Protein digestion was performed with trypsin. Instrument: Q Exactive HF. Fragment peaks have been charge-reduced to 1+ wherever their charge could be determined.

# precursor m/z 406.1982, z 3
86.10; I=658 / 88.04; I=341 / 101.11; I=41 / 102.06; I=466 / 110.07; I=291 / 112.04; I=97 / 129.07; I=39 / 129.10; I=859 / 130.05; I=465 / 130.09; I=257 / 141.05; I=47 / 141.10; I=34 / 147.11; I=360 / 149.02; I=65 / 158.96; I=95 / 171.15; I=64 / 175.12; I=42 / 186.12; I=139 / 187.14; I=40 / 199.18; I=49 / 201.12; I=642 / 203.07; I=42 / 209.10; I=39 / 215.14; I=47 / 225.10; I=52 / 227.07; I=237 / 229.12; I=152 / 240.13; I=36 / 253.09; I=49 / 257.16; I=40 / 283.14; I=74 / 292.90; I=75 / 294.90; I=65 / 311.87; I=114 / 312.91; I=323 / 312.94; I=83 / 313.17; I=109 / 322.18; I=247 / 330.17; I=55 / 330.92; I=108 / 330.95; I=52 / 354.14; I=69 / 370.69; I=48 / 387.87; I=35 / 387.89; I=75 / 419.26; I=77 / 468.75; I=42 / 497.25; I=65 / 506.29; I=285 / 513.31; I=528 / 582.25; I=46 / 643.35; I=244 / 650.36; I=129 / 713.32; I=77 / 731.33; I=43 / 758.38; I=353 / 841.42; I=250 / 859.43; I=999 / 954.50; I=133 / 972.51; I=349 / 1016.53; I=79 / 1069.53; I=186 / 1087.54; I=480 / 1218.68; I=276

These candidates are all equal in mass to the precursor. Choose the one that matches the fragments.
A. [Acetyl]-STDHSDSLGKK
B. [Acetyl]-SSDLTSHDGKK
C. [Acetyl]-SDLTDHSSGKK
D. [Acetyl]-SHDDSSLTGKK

The answer is C.

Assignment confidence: 99%
Assigned peaks: [(86.10, "Imm-L/I"), (88.04, "Imm-D"), (101.11, "Imm-K"), (102.06, "a1+"), (110.07, "Imm-H"), (129.10, "y1-H2O+"), (130.05, "b1+"), (130.09, "y1-NH3+"), (147.11, "y1+"), (186.12, "GK internal"), (187.14, "LT-CO internal"), (201.12, "DL-CO internal"), (215.14, "LT internal"), (225.10, "HS internal"), (227.07, "b2-H2O+"), (229.12, "DL internal"), (253.09, "DH internal"), (313.17, "y6-H2O++"), (322.18, "y6++"), (330.17, "a3+"), (354.14, "TDH internal"), (370.69, "y7-H2O++"), (419.26, "y4+"), (506.29, "y5+"), (643.35, "y6+"), (758.38, "y7+"), (841.42, "y8-H2O+"), (859.43, "y8+"), (954.50, "y9-H2O+"), (972.51, "y9+"), (1069.53, "y10-H2O+"), (1087.54, "y10+")]